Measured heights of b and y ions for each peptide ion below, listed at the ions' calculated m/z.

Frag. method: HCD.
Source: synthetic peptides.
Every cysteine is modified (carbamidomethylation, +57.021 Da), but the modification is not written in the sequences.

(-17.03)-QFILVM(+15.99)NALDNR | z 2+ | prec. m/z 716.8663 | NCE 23
175.119 5 y1
289.162 17 y2
372.192 54 b3
404.189 30 y3
425.198 7 y7++
474.732 19 y8++
485.276 75 b4
517.273 23 y4
531.274 52 y9++
584.344 39 b5
587.816 19 y10++
588.310 21 y5
702.353 34 y6
731.380 9 b6
845.423 2 b7
849.388 100 y7
916.460 22 b8
948.457 52 y8
1029.544 2 b9
1061.541 14 y9

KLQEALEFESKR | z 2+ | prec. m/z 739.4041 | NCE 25
175.119 44 y1
242.186 14 b2
303.214 7 y2
370.245 21 b3
390.246 29 y3
499.287 14 b4
519.289 7 y4
570.325 20 b5
618.815 97 y10++
666.357 39 y5
675.357 100 y11++
683.409 24 b6
795.400 44 y6
812.451 21 b7
908.484 41 y7
959.520 11 b8
979.521 49 y8
1088.562 15 b9
1108.563 59 y9
1175.594 6 b10
1236.622 52 y10
1303.689 25 b11
1349.706 35 y11

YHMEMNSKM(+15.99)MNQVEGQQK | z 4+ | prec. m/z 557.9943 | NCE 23
295.151 4 y5++
301.130 5 b2
344.685 4 y6++
460.251 23 y4
471.852 14 b11+++
514.538 23 b12+++
547.561 5 b13+++
561.213 5 b4
589.294 100 y5
650.253 7 b10++
688.362 25 y6
692.253 4 b5
707.275 18 b11++
771.304 48 b12++
820.838 5 b13++

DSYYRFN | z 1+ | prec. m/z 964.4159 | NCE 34
133.061 3 y1
203.066 4 b2
280.129 14 y2
366.130 34 b3
436.230 6 y3
529.193 8 b4
599.294 5 y4
685.294 54 b5
762.357 4 y5
832.362 53 b6
849.389 100 y6

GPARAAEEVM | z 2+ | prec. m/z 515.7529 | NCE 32
150.058 33 y1
155.081 1 b2
249.127 10 y2
327.172 3 b7++
382.220 3 b4
391.693 9 b8++
453.257 2 b5
524.294 6 b6
653.337 21 b7
782.379 100 b8
876.424 2 y8
881.448 27 b9

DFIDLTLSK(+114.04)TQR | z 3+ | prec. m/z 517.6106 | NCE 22
175.119 2 y1
263.103 26 b2
303.178 1 y2
323.685 1 y4++
367.201 4 y5++
376.187 3 b3
404.225 5 y3
423.743 3 y6++
474.267 8 y7++
491.214 2 b4
530.809 9 y8++
588.323 42 y9++
604.298 1 b5
644.865 100 y10++
646.363 4 y4
705.345 1 b6
718.399 2 y11++
733.395 12 y5
846.479 5 y6
947.527 4 y7

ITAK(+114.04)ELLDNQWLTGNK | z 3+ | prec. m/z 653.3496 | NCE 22
147.113 7 y1
215.139 46 b2
261.156 7 y2
286.176 1 b3
318.177 22 y3
359.698 7 y6++
385.724 3 b6++
419.225 52 y4
423.727 7 y7++
442.266 10 b7++
480.749 10 y8++
499.779 10 b8++
528.314 6 b4
532.309 54 y5
538.262 14 y9++
556.801 11 b9++
594.804 16 y10++
620.830 38 b10++
651.346 6 y11++
657.357 12 b5
713.870 19 b11++
715.867 4 y12++
718.388 72 y6
770.441 32 b6
820.936 7 b13++
836.936 16 y13++
846.447 12 y7
849.446 1 b14++
872.455 100 y14++
883.525 19 b7
906.468 4 b15++
922.979 54 y15++
960.490 13 y8
998.552 8 b8
1075.517 22 y9
1112.595 4 b9
1188.601 5 y10
1240.653 10 b10
1301.685 1 y11
1426.733 3 b11

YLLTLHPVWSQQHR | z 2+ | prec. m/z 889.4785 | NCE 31
175.119 6 y1
277.155 15 b2
312.178 2 y2
390.239 4 b3
440.236 1 y3
491.286 9 b4
519.267 6 y8++
568.295 1 y4
587.797 9 y9++
604.370 2 b5
644.339 1 y10++
655.327 5 y5
694.863 4 y11++
741.429 10 b6
751.405 6 y12++
841.406 9 y6
940.475 4 y7
1037.528 100 y8
1174.586 32 y9
1287.671 7 y10
1388.718 7 y11
1501.802 2 y12

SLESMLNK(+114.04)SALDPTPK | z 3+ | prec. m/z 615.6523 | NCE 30
147.113 10 y1
201.123 72 b2
244.166 60 y2
330.166 13 b3
335.692 1 y6++
345.213 4 y3
417.198 4 b4
442.266 100 y4
535.796 7 y9++
548.238 3 b5
557.293 29 y5
592.817 14 y10++
649.359 16 y11++
661.323 4 b6
670.377 33 y6
714.879 13 y12++
741.414 36 y7
758.395 25 y13++
775.365 5 b7
822.917 35 y14++
828.446 68 y8
1070.584 16 y9
1184.627 15 y10
1297.711 4 y11